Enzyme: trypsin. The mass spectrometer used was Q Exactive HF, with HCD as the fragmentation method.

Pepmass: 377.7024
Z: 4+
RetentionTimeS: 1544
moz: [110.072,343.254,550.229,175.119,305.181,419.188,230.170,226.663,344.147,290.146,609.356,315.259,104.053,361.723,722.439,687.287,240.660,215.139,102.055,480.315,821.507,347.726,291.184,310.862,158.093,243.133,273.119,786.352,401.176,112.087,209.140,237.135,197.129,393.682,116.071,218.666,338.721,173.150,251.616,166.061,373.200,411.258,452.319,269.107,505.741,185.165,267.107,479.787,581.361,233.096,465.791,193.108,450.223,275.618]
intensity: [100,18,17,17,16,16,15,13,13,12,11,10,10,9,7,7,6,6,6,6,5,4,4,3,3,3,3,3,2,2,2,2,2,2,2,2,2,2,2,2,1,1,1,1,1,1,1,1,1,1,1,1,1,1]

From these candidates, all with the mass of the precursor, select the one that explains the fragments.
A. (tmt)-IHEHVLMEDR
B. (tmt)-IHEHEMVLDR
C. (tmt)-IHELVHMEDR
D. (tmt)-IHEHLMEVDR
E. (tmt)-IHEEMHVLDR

(tmt)-IHELVHMEDR, listed as C.

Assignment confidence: high, 99%
Fragment assignments: 175.119 (y1 +R) | 290.146 (y2 +D) | 419.188 (y3 +E) | 550.229 (y4 +M) | 275.618 (y4^2) | 687.287 (y5 +H) | 344.147 (y5^2) | 786.352 (y6 +V) | 393.682 (y6^2) | 450.223 (y7^2 +L) | 343.254 (b1 +(tmt)-I) | 480.315 (b2 +H) | 240.660 (b2^2) | 609.356 (b3 +E) | 305.181 (b3^2) | 722.439 (b4 +L) | 361.723 (b4^2) | 821.507 (b5 +V) | 411.258 (b5^2) | 479.787 (b6^2 +H) | 158.093 (y1-NH3) | 273.119 (y2-NH3) | 401.176 (y3-H2O) | 267.107 (y4-NH3^2) | 505.741 (y8-H2O^2) | 315.259 (a1) | 452.319 (a2) | 581.361 (a3) | 373.200 (precursor-H2O^4) | 209.140 (internal-VH-CO) | 215.139 (internal-EL-CO) | 237.135 (internal-VH) | 243.133 (internal-EL) | 269.107 (internal-HM) | 102.055 (E immonium) | 104.053 (M immonium) | 110.072 (H immonium) | 112.087 (R-NH3 immonium) | 230.170 (intact tag)